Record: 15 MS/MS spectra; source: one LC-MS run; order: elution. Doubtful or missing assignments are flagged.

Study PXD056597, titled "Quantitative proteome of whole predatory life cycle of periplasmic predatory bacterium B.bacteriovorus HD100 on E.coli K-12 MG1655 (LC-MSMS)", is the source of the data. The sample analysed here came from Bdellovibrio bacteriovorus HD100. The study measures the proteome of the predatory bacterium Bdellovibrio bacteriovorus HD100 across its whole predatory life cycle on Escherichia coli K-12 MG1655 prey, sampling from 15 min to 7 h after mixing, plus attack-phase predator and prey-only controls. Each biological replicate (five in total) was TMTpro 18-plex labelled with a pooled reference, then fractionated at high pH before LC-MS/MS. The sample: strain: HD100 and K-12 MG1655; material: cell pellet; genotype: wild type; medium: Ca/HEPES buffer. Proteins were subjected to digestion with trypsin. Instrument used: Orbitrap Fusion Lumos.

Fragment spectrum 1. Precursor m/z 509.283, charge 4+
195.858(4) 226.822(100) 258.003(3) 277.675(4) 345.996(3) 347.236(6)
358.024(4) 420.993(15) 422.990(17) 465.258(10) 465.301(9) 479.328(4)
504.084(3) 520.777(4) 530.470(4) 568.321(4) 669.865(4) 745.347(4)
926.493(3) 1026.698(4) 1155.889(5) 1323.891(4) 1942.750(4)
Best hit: unidentified

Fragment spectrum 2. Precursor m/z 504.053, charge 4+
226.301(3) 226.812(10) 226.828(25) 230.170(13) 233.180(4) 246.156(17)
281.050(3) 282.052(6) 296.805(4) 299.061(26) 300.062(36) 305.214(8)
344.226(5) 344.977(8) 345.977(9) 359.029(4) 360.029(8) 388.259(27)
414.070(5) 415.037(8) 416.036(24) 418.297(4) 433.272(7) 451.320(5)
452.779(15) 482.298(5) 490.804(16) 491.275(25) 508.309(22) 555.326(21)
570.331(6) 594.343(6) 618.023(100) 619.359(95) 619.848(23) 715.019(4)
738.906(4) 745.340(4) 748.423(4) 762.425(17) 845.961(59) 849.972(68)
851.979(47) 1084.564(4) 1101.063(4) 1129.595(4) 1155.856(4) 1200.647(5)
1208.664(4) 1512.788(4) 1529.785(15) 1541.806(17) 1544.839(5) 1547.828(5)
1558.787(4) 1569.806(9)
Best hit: [TMTpro]-ADGK[TMTpro]EEAPK[TMTpro]R [45%]
Annotation: intact tag (305.214), y3-17^2+ (344.226), y4^2+ (388.259), y5^2+ (452.779), b4^2+ (490.804), b2 (491.275), y8^3+ (508.309), b5^2+ (555.326), b6^2+ (619.848)

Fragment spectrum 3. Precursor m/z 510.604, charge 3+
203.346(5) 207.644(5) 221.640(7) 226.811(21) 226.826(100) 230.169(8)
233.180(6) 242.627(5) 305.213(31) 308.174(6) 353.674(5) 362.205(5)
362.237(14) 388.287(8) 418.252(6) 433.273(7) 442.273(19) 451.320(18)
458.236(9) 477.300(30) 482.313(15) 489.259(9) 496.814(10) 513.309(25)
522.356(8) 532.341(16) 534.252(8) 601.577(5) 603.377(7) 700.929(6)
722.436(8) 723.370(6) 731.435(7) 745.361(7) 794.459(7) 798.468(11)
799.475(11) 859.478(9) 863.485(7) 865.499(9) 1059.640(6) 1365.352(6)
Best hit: not identified

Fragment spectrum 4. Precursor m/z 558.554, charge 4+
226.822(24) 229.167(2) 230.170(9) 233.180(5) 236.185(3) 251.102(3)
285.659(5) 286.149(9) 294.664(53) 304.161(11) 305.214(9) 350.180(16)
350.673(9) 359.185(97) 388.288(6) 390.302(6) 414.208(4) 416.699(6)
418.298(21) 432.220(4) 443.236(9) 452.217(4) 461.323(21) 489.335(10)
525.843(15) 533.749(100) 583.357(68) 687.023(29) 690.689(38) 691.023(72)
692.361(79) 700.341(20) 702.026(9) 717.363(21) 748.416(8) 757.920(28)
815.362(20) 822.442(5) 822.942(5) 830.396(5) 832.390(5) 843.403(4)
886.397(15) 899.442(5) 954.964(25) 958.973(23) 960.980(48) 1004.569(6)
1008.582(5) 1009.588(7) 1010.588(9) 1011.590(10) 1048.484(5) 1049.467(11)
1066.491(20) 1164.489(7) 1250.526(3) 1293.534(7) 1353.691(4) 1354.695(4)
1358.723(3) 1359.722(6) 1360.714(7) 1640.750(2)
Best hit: [TMTpro]-IAK[TMTpro]EDYADEQRER [99%]
Protein: Uncharacterized protein (Bd3304, Q6MI66)
Residues: 222-234
Protein's organism: Bdellovibrio bacteriovorus
Order taken from the database: Q10-R11, E12-R13
Annotation: y4-18^2+ (285.659), y2-18 (286.149), y4^2+ (294.664), y2 (304.161), intact tag (305.214), y5-18^2+ (350.180), y5-17^2+ (350.673), y5^2+ (359.185), a1 (390.302), int. EQR (414.208), y6^2+ (416.699), b1 (418.298), y3-17 (443.236), y7^2+ (452.217), b3^2+ (461.323), b2 (489.335), b4^2+ (525.843), y8^2+ (533.749), b5^2+ (583.357), y5-17 (700.341), y5 (717.363), int. AK[TMTpro]ED (748.416), b8^2+ (757.920), y6-17 (815.362), b9^2+ (822.442), b9^2+ iso1 (822.942), y6 (832.390), y7-17 (886.397), y8-18 (1048.484), y8-17 (1049.467), y8 (1066.491), y9-17 (1164.489), y10-17 (1293.534)

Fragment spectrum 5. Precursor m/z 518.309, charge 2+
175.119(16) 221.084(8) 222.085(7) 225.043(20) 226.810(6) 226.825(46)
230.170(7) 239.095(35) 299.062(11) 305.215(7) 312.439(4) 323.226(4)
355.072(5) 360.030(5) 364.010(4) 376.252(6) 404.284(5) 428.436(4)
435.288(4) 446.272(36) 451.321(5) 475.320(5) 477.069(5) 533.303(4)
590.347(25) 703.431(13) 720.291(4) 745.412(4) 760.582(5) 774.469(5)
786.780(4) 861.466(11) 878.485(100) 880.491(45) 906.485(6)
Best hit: [TMTpro]-AVDLASR [85%]
Protein: Uncharacterized protein (Bd3759, Q6MH06)
Residues: 69-75
Protein's organism: Bdellovibrio bacteriovorus
Order taken from the database: none
Annotation: y1 (175.119), intact tag (305.215), b1 (376.252), y4 (446.272), b2 (475.320), b3 (590.347), b4 (703.431), b5 (774.469)

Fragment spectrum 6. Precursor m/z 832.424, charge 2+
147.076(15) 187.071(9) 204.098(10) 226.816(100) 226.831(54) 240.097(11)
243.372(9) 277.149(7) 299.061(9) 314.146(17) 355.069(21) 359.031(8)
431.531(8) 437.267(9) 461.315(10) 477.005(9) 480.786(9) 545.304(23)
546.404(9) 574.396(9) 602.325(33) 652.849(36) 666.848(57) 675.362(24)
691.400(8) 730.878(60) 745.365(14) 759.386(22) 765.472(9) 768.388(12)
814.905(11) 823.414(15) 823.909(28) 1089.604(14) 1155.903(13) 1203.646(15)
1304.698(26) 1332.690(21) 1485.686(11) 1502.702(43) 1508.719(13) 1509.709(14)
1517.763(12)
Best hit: [TMTpro]-RIPAMSENEQGQ [98%]
Protein: Tetratricopeptide repeat protein (Bd3409, Q6MHX5)
Residues: 929-940
Protein's organism: Bdellovibrio bacteriovorus
Order taken from the database: P3-S6
Annotation: y1 (147.076), y2-17 (187.071), y2 (204.098), y3-18 (314.146), b1 (461.315), b6^2+ (480.786), b7^2+ (545.304), a2 (546.404), b2 (574.396), b8^2+ (602.325), b9^2+ (666.848), b10^2+ (730.878), b11^2+ (759.386), precursor-18^2+ (823.414), precursor-17^2+ (823.909), b7 (1089.604), b8 (1203.646), a9 (1304.698), b9 (1332.690), b11 (1517.763)

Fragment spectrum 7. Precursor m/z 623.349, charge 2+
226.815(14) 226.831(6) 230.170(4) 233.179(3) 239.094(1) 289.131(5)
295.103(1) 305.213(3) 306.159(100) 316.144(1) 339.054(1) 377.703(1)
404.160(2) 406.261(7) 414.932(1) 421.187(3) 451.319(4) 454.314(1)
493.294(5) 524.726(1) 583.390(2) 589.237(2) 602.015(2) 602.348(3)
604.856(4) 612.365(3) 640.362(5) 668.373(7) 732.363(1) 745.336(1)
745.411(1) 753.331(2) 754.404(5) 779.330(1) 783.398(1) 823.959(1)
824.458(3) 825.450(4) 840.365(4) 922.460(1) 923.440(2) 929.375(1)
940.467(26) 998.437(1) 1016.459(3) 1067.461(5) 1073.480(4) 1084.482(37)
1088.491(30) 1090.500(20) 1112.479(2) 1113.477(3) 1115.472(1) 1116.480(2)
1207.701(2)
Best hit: no reliable match

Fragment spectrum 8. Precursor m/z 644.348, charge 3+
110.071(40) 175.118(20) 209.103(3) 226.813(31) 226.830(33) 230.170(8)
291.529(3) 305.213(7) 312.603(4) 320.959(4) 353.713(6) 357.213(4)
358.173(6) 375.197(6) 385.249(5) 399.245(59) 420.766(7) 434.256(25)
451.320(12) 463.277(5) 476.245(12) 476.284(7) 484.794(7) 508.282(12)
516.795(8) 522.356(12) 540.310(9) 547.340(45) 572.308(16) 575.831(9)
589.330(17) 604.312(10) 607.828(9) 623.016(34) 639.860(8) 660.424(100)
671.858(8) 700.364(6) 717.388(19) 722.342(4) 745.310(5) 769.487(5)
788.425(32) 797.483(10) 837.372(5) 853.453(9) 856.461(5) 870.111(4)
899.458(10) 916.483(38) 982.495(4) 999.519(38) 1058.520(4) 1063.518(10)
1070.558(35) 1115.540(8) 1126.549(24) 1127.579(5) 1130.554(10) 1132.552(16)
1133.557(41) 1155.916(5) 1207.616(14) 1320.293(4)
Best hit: [TMTpro]-EILHAM[Oxidation]QAQITAER [99%]
Protein: Putative membrane protein with protease subunit (Bd2675, Q6MJU3)
Residues: 172-185
Protein's organism: Bdellovibrio bacteriovorus
Order taken from the database: A12-E13
Annotation: imm. H (110.071), y1 (175.118), int. HA (209.103), intact tag (305.213), y3-17 (358.173), y3 (375.197), b4^2+ (399.245), b1 (434.256), y4 (476.245), b6^2+ (508.282), b2 (547.340), b7^2+ (572.308), y5 (589.330), b8^2+ (607.828), precursor-64^3+ (623.016), b3 (660.424), b9^2+ (671.858), y6-17 (700.364), y6 (717.388), a4 (769.487), y7 (788.425), b4 (797.483), y8-17 (899.458), y8 (916.483), y9-64 (999.519), y9 (1063.518), y10-64 (1070.558), y11-64 (1207.616)

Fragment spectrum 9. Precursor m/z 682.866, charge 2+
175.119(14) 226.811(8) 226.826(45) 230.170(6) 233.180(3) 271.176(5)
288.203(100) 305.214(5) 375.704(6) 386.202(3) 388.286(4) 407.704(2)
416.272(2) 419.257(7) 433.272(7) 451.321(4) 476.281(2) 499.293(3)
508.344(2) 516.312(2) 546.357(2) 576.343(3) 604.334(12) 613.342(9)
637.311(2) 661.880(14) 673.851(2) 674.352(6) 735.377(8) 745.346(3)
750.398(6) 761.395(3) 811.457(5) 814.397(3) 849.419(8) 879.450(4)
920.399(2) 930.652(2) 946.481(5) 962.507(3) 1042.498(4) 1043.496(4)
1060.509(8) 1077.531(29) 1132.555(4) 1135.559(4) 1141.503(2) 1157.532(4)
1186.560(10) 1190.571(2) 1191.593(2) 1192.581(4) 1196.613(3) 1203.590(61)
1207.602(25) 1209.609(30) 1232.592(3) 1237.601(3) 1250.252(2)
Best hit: [TMTpro]-NGQMNLDLR [99%]
Protein: FecR protein domain-containing protein (Bd2405, Q6MKI5)
Residues: 111-119
Protein's organism: Bdellovibrio bacteriovorus
Order taken from the database: none
Annotation: y1 (175.119), y2-17 (271.176), y2 (288.203), intact tag (305.214), y3-17 (386.202), b1 (419.257), b2 (476.281), y4 (516.312), a3 (576.343), b3 (604.334), precursor-17^2+ (674.352), b4 (735.377), y6 (761.395), b5 (849.419), y8 (946.481), b6 (962.507), b7-17 (1060.509), b7 (1077.531)

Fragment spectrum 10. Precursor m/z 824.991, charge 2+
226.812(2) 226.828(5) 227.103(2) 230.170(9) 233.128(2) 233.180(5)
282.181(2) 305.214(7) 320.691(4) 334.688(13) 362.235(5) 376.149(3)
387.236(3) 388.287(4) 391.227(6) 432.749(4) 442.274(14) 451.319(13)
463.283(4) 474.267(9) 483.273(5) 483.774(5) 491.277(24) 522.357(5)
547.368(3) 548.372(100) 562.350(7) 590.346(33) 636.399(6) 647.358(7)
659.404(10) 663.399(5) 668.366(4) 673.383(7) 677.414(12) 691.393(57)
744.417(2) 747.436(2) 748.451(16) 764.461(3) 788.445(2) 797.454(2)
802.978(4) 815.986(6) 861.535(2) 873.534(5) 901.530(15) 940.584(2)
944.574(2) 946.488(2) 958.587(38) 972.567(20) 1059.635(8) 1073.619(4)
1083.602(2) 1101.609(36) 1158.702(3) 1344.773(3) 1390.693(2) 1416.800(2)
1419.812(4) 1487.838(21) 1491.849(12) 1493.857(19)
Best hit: [TMTpro]-GEVTPLAEPK[TMTpro] [99%]
Protein: N-acetyltransferase domain-containing protein (Bd2465, Q6MKD4)
Residues: 186-195
Protein's organism: Bdellovibrio bacteriovorus
Order taken from the database: none
Annotation: int. EP (227.103), int. PLA (282.181), intact tag (305.214), b1 (362.235), y1 (451.319), a2 (463.283), b2 (491.277), y2 (548.372), a3 (562.350), b3 (590.346), y3-18 (659.404), a4 (663.399), b4-18 (673.383), y3 (677.414), b4 (691.393), y4 (748.451), b5 (788.445), precursor-18^2+ (815.986), y5 (861.535), a6 (873.534), b6 (901.530), y6-18 (940.584), a7 (944.574), y6 (958.587), b7 (972.567), y7 (1059.635), a8 (1073.619), b8-18 (1083.602), b8 (1101.609), y8 (1158.702)

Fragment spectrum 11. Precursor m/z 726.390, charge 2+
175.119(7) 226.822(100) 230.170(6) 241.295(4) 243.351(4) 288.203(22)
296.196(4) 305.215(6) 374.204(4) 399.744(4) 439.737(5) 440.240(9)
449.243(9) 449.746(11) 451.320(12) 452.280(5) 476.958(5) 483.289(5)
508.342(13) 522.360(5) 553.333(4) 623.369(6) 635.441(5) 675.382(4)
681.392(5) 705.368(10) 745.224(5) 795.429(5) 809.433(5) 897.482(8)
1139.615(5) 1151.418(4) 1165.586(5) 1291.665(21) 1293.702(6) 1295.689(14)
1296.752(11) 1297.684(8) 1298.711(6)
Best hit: unidentified

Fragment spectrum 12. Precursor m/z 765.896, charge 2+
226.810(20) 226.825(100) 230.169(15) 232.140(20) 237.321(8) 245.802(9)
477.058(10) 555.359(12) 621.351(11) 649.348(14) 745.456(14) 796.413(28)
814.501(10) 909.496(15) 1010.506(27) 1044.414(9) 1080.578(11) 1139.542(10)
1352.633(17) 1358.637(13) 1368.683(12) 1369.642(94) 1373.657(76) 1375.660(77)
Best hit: [TMTpro]-SEGAFLGNFER [95%]
Protein: Putative transcriptional regulator (pobR, Q6MJ67)
Residues: 179-189
Protein's organism: Bdellovibrio bacteriovorus
Order taken from the database: G3-A4, G7-N8, F9-R11
Annotation: a4 (621.351), b4 (649.348), b5 (796.413), b6 (909.496), y9 (1010.506), b8 (1080.578), y10 (1139.542)

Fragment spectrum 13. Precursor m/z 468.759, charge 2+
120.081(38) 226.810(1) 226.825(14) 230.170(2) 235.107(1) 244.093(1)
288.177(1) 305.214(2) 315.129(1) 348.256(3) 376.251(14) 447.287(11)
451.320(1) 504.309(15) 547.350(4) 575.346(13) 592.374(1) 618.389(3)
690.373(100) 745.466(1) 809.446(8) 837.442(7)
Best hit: no reliable match

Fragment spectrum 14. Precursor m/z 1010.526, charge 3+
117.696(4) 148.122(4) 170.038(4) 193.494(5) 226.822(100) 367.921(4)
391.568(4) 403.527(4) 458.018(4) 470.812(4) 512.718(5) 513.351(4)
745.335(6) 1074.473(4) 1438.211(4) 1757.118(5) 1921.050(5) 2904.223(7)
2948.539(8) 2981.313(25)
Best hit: no reliable match

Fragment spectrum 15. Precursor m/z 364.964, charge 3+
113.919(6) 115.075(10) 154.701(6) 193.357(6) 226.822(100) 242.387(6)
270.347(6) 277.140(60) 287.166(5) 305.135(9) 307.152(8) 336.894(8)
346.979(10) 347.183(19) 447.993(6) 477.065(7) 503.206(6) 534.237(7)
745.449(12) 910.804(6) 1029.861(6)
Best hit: no confident match